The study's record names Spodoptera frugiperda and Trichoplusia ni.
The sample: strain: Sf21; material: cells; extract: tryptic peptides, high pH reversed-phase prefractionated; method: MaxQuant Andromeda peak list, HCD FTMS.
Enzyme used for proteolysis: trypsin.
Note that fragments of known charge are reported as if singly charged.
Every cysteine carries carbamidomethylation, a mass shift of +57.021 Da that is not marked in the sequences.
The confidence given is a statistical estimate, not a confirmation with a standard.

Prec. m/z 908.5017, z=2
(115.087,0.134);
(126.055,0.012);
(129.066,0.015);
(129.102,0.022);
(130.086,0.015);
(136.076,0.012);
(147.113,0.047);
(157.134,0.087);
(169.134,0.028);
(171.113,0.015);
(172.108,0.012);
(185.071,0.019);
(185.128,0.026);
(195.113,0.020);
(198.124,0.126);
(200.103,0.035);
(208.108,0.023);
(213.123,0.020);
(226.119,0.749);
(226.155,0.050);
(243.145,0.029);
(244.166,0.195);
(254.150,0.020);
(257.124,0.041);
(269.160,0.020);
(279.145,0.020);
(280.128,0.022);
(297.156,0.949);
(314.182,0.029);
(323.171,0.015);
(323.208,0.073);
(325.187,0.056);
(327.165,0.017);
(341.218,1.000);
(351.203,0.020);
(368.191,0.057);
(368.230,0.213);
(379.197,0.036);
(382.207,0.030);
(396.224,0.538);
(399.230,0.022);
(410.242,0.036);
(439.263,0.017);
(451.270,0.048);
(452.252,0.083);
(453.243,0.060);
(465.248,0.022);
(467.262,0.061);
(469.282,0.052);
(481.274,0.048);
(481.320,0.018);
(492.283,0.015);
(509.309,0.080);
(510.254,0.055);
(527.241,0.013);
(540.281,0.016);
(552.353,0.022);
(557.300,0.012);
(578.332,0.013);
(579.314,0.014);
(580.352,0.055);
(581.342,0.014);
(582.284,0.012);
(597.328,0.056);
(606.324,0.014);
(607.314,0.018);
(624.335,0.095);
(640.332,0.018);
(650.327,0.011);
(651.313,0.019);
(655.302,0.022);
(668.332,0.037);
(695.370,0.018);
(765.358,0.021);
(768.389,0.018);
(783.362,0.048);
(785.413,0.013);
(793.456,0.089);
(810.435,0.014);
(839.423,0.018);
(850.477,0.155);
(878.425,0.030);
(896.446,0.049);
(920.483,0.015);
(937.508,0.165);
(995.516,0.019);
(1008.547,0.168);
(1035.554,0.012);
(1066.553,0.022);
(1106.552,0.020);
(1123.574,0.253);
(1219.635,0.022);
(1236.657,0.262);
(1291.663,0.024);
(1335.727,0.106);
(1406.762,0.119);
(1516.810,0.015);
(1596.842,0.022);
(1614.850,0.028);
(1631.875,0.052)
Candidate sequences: {"AIPQAVIDASGPVQQPPK": "99%"}
Elemental formula: C81H134N22O25
Theoretical neutral mass: 1814.9890 Da
Precursor error: -0.1 ppm
Matched intensity: 78%
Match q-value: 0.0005
Peak labels: 129.10 y1-H2O+, 130.09 y1-NH3+, 147.11 y1+, 157.13 a2+, 171.11 AV internal, 172.11 QA-CO internal, 185.13 b2+, 195.11 PP internal, 198.12 PQ-CO internal, 200.10 QA internal, 226.12 PQ internal, 226.16 y2-H2O+, 244.17 y2+, 254.15 GPV internal, 257.12 QQ internal, 297.16 PQA internal, 323.17 QPP internal, 323.21 y3-H2O+, 325.19 PVQ internal, 341.22 y3+, 382.21 GPVQ internal, 396.22 PQAV internal, 410.24 b4+, 451.27 y4-H2O+, 452.25 y4-NH3+, 453.24 PVQQ internal, 481.27 b5+, 509.31 PQAVI internal, 624.34 PQAVID internal, 695.37 y14-NH3++, 793.46 y7+, 850.48 y8+, 920.48 y9-NH3+, 937.51 y9+, 1008.55 y10+, 1106.55 y11-NH3+, 1123.57 y11+, 1219.64 y12-NH3+, 1236.66 y12+, 1335.73 y13+, 1406.76 y14+, 1516.81 y15-H2O+, 1614.85 y16-NH3+, 1631.88 y16+